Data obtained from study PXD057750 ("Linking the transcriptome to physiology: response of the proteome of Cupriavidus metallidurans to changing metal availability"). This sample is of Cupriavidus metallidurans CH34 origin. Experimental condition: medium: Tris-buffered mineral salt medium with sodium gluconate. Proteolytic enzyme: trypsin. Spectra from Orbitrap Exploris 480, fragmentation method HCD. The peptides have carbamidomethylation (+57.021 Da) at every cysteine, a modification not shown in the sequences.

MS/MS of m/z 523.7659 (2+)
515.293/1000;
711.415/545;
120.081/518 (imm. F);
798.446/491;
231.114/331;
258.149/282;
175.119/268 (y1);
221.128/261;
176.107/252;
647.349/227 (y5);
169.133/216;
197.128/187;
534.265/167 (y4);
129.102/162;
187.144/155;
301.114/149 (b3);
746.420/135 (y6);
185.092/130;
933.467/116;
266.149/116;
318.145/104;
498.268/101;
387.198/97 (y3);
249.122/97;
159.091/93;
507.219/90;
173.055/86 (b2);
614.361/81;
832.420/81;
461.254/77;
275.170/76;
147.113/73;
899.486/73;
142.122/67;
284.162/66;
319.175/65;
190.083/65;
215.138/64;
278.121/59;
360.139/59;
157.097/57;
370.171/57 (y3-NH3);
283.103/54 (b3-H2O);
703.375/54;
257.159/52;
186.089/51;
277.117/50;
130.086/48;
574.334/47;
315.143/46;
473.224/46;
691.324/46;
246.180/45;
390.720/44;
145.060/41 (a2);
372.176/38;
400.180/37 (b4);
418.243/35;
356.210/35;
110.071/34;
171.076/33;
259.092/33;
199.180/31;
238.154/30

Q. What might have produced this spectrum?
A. DGQVIFPDR
How sure: 99%
Probably mixed in: FTSPVPVGSR [z=2] - b2 249.12, y4 418.24, y5 515.29, y6 614.36, y7 711.42, y8 798.45